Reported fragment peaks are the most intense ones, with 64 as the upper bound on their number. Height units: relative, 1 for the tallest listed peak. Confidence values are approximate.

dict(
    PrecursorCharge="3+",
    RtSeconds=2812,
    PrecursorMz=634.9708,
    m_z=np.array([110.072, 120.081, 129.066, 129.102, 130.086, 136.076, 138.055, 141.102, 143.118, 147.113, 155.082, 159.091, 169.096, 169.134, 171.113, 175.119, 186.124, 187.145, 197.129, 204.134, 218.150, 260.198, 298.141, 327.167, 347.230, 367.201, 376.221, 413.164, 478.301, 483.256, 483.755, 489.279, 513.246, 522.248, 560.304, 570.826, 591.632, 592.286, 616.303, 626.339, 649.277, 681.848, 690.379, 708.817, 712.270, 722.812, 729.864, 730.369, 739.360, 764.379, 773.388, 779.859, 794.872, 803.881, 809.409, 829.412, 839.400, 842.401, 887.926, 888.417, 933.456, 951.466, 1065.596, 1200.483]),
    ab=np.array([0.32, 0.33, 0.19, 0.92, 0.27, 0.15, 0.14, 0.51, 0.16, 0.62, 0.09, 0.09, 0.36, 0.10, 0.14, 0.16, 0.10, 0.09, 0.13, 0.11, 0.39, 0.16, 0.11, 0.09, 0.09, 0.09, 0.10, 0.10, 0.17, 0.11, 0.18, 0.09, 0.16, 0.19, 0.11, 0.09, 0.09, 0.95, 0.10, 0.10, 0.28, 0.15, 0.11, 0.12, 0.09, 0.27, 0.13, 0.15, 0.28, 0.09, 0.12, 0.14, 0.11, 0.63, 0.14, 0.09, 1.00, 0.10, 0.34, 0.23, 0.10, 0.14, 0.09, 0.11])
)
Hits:
- GAPAEDQDCGRLPDFIAK, very high
PTMs: none
Chemical formula: C81H127N23O28S
Explained intensity: 50%
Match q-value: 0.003
Protein: Sortilin (Sort1, Q6PHU5)
Position in protein: 76-93
Neutral mass: 1901.891 Da
Stretches of unproven order: G1-A2, Q7-D8, C9-L12, P13-D14, F15-I16
Marked peaks:
147.113: y1
218.150: y2
478.301: y4
690.379: y6
560.304: y10(2+)
681.848: y12(2+)
739.360: y13(2+)
803.881: y14(2+)
839.400: y15(2+)
887.926: y16(2+)
592.286: y16(3+)
129.066: b2
129.102: y1-H2O
130.086: y1-NH3
794.872: y14-H2O(2+)
298.141: internal-PAE
413.164: internal-PAED
120.081: Imm-F

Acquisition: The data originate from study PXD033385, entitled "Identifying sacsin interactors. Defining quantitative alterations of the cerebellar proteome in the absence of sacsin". Species in the dataset: Homo sapiens and Mus musculus. Sample details: strain: C57BL/6; material: cerebellum; genotype: wild type; extract: whole tissue lysate (8 M urea); method: Orbitrap Exploris 480. Proteolysis: trypsin. Fragmented by HCD.